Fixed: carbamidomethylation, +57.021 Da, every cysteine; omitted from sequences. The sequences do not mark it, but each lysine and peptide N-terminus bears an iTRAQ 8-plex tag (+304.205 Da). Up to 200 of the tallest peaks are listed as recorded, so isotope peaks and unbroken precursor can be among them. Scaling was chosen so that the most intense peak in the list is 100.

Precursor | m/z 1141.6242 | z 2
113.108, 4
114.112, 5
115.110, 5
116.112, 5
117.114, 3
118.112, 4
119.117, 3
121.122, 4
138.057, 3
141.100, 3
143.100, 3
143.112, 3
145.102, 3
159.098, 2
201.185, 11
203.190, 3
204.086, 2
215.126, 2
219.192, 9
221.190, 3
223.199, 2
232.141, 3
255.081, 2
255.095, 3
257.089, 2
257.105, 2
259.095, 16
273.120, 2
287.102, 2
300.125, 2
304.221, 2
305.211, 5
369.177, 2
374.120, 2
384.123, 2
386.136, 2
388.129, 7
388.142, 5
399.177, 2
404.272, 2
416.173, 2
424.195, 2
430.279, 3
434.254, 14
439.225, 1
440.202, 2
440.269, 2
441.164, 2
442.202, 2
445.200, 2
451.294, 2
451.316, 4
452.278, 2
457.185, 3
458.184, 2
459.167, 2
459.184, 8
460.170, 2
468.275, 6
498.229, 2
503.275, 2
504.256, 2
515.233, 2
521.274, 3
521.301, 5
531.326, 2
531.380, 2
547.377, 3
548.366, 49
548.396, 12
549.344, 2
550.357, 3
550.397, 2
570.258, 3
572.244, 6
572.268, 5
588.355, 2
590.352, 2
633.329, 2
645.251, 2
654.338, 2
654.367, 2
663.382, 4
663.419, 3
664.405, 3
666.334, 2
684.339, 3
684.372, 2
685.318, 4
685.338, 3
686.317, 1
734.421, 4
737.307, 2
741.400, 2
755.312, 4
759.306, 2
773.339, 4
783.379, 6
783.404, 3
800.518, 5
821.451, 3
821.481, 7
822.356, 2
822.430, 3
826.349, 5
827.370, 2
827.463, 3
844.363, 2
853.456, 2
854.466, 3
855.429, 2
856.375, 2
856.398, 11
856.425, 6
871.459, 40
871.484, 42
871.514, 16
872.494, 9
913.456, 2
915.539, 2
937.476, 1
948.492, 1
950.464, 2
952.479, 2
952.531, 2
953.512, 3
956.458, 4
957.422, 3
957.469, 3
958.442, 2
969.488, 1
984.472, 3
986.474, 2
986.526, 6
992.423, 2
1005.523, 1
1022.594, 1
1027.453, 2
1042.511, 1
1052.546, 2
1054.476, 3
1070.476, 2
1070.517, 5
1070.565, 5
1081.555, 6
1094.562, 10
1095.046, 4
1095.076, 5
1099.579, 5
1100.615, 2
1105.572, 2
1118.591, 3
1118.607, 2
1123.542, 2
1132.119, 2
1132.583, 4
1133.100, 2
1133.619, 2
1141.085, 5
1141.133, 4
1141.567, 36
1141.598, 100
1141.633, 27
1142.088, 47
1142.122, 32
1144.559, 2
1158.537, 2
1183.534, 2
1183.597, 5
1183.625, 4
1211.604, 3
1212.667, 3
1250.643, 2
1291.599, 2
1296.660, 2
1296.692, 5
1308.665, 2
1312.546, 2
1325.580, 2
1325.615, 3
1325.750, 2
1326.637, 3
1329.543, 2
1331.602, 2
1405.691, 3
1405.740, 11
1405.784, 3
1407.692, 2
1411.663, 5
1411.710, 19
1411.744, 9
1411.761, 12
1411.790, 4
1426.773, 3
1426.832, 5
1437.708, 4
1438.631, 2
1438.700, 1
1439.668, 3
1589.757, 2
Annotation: tag reporter (113.108); tag reporter (114.112); tag reporter (115.110); tag reporter (116.112); tag reporter (117.114); tag reporter (118.112); tag reporter (119.117); tag reporter (121.122); y2+ (232.141); intact tag (305.211); y4+ (430.279); b1+ (434.254); b2-H2O+ (503.275); y5+ (531.326); y6+ (588.355); y12-H2O++ (654.367); y12++ (663.382); b3-H2O+ (666.334); b3+ (684.339); y8-H2O+ (853.456); y8-NH3+ (854.466); b5+ (856.398); y8+ (871.484); y8+ isotope (872.494); y9-NH3+ (969.488); b7+ (1070.517); y10+ (1099.579); parent-H2O++ (1132.583); parent-NH3++ (1133.100); parent++ (1141.598); b8+ (1183.625); y11+ (1212.667); b9+ (1296.692); y12+ (1325.750); b10+ (1411.710); y13+ (1426.832)
Possible peptides:
* ESYGDTLIIDPWGTVVGR [0.99]
Modifications: only the fixed ones; Calculated mass: 2281.1897 Da; Precursor error: +19.3 ppm; Matched intensity: 28%; Backbone bonds with an ion: 12 of 17

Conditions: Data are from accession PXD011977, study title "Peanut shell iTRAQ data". The sample was prepared from Arachis hypogaea. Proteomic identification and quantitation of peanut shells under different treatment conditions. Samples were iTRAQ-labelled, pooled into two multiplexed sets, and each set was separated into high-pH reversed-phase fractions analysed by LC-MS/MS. Conditions of this sample: run type: fraction series; material: shell; extract: high-pH reversed-phase peptide fraction; itraq channels: mixed treatment conditions. Protease for the digest: trypsin. The measurements were made on TripleTOF 5600.